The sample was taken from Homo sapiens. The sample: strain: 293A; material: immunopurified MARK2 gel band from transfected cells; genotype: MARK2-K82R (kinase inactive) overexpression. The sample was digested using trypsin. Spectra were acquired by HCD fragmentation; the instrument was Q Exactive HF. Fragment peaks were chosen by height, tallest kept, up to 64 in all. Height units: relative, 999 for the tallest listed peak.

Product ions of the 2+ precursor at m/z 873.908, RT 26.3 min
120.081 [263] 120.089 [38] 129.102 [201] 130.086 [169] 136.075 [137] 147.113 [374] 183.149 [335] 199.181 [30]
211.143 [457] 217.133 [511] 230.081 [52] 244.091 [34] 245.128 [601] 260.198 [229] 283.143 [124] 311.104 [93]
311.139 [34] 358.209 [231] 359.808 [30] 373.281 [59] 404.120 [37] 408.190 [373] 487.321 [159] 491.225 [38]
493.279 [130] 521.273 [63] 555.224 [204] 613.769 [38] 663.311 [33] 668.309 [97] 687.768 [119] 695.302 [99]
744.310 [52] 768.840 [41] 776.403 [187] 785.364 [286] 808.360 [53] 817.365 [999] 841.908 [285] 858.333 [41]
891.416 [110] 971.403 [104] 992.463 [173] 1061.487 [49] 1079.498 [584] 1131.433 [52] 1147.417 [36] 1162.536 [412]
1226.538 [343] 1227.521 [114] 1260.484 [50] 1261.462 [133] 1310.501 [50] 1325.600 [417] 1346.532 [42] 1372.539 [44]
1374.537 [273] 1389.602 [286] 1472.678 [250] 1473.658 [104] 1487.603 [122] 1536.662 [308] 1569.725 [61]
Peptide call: IPFYM(ox)STDC(cam)ENLLK, probability 0.99
PTMs: oxidation on M5 and carbamidomethylation on C9 | Molecular formula: C77H119N17O25S2 | Theoretical neutral mass: 1745.8004 Da | Explained intensity: 90% | Bond coverage: 13 of 13 | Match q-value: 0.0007 | Neutral mass: 1745.801 Da
Marked peaks:
- Imm-F, 120.08
- y1-H2O, 129.10
- y1-NH3, 130.09
- Imm-Y, 136.08
- y1, 147.11
- a2, 183.15
- b2, 211.14
- int(PF-CO), 217.13
- int(EN), 244.09
- int(PF), 245.13
- y2, 260.20
- int(FY-CO), 283.14
- int(YM(ox)), 311.10
- int(FY), 311.14
- b3, 358.21
- y3, 373.28
- int(C(cam)EN), 404.12
- int(PFY), 408.19
- y4, 487.32
- a4, 493.28
- b4, 521.27
- int(PFYM(ox)), 555.22
- y10++, 613.77
- b5, 668.31
- y11++, 695.30
- y12++, 768.84
- y6, 776.40
- y13-CH4SO++, 785.36
- y13-H2O++, 808.36
- y13++, 817.37
- p-CH4SO++, 841.91
- y7, 891.42
- b8, 971.40
- y8, 992.46
- y9-H2O, 1061.49
- y9, 1079.50
- b9, 1131.43
- y10-CH4SO, 1162.54
- y10, 1226.54
- b10, 1260.48
- y11-CH4SO, 1325.60
- a11, 1346.53
- b11, 1374.54
- y11, 1389.60
- b12, 1487.60
- y12, 1536.66
- y13-CH4SO, 1569.73